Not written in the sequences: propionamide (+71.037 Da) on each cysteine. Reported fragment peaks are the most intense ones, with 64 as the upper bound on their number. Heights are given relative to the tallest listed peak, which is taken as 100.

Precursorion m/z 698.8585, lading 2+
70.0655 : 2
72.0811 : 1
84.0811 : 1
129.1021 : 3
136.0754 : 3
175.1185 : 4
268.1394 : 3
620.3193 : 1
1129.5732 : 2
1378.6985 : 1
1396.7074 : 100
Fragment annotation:
y1 +R	175.1185
y5	620.3193
y10	1129.5732
b2 +[-17.0265]-QR	268.1394
prec	1396.7074
P immonium	70.0655
V immonium	72.0811
Peptide call: [-17.0265]-QRPGQQVATCVR
Certainty: high, 90%
Modified residues: cyclisation to pyroglutamate on the N-terminus
Elemental formula: C57H97N21O18S
Precursor mass error: -1.2 ppm
Intensity explained: 94%
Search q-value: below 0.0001
Observed mass: 1395.702 Da

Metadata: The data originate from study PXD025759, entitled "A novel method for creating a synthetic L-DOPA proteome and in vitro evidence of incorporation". In terms of species, the sample is from Homo sapiens. Conditions of this sample: strain: SH-SY5Y; material: cell lysate tryptic digest (pooled, untreated cells); treatment: none (unconverted control digest); dose: none. Cleavage enzyme: trypsin. Data acquired on Q Exactive.